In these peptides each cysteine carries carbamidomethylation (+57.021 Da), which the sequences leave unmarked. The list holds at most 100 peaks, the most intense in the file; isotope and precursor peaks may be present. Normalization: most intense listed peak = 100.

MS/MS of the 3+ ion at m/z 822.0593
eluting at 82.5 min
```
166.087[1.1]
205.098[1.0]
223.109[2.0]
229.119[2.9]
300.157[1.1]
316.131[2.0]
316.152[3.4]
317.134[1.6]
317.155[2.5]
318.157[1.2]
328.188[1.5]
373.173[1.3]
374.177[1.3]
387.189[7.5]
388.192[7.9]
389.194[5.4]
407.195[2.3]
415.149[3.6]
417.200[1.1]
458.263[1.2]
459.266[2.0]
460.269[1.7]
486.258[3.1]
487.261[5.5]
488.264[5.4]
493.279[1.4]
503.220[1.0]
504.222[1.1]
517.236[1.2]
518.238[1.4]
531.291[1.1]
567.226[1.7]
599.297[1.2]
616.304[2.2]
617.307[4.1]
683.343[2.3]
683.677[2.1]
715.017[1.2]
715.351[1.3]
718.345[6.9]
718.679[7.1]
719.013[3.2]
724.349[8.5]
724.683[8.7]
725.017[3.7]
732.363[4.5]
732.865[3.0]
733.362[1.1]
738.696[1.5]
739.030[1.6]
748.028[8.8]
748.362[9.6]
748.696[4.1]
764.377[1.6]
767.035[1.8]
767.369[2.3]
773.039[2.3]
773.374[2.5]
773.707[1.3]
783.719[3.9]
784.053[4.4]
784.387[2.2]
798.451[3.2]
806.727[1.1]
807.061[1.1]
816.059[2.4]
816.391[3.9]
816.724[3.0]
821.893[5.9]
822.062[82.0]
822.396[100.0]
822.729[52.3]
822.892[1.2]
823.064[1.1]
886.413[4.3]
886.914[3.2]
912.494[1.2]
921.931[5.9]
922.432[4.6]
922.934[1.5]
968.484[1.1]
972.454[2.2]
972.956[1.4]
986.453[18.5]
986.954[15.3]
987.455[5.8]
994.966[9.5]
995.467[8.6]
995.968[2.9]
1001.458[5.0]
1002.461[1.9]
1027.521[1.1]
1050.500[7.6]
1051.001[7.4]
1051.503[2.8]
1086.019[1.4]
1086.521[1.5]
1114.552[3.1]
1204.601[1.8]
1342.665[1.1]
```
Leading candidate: DSVDREVAEIRQEDEAEKAAGF (99%)
Theoretical neutral mass: 2463.1514 Da | Bond coverage: 11 of 21 | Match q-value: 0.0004 | Protein match: Solute carrier family 2, facilitated glucose transporter member 5 (SLC2A5, P22732) | Location: 241-262 | Species: Homo sapiens | Observed mass: 2463.156 Da | Stretches of unproven order: S2-E9, R11-E13, D14-E15
Fragment ions:
* 166.087 = y1
* 205.098 = y2-H2O
* 223.109 = y2
* 300.157 = int. EVA
* 493.279 = y5
* 732.363 = y13++
* 732.865 = y13++ M+1
* 733.362 = y13++ M+2
* 764.377 = b13++
* 783.719 = y21+++
* 784.053 = y21+++ M+1
* 784.387 = y21+++ M+2
* 816.059 = precursor-H2O+++
* 816.391 = precursor-H2O+++ M+1
* 816.724 = precursor-H2O+++ M+2
* 822.062 = precursor+++
* 822.396 = precursor+++ M+1
* 822.729 = precursor+++ M+2
* 823.064 = precursor+++ M+3
* 886.413 = b15++
* 886.914 = b15++ M+1
* 921.931 = b16++
* 922.432 = b16++ M+1
* 922.934 = b16++ M+2
* 986.453 = b17++
* 986.954 = b17++ M+1
* 987.455 = b17++ M+2
* 1001.458 = b9
* 1002.461 = b9 M+1
* 1050.500 = b18++
* 1051.001 = b18++ M+1
* 1051.503 = b18++ M+2
* 1086.019 = b19++
* 1086.521 = b19++ M+1
* 1114.552 = b10

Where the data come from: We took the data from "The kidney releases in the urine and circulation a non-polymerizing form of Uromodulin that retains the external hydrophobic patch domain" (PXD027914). The sample was obtained from Homo sapiens. Sample details: method: Orbitrap Fusion Lumos, chymotrypsin digest, EThcD. Proteolytic enzyme: chymotrypsin. Fragmentation by HCD.